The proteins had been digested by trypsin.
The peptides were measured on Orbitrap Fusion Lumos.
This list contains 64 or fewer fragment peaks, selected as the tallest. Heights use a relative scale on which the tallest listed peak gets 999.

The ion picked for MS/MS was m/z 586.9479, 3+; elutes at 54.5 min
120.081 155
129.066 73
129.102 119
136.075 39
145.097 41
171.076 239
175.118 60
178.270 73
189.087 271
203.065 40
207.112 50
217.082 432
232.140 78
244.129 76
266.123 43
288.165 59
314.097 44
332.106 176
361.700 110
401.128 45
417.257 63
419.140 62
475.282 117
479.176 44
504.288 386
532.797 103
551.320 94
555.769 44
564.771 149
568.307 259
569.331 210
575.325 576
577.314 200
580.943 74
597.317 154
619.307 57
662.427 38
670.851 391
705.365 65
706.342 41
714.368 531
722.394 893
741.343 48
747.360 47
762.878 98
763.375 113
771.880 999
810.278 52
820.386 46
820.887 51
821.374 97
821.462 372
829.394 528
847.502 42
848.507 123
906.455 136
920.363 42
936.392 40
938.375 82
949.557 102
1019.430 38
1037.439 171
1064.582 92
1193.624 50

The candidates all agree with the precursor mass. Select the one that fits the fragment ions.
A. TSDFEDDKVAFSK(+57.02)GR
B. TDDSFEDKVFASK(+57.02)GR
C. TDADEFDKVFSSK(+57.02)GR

Choose B, TDDSFEDKVFASK(+57.02)GR. A count of matched b and y ions gives 16 for A, 25 for B and 7 for C.

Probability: 90%
Peak assignments:
771.880,y13++
722.394,y6
575.325,y5
714.368,y12++
829.394,y14++
217.082,b2
670.851,y11++
504.288,y4
821.462,y7
189.087,a2
332.106,b3
1037.439,b9
120.081,immonium F
597.317,y10++
475.282,y8++
763.375,y13-H2O++ M+1
361.700,y6++
532.797,y9++
949.557,y8
762.878,y13-H2O++
1064.582,y9
938.375,b8
232.140,y2
244.129,DK internal
580.943,precursor-H2O+++
705.365,y6-NH3
417.257,y3
419.140,b4
175.118,y1
288.165,y5++
810.278,b7
820.887,y14-NH3++
1193.624,y10
820.386,y14-H2O++
401.128,b4-H2O
479.176,DSFE internal
314.097,b3-H2O
920.363,b8-H2O
203.065,DS internal
1019.430,b9-H2O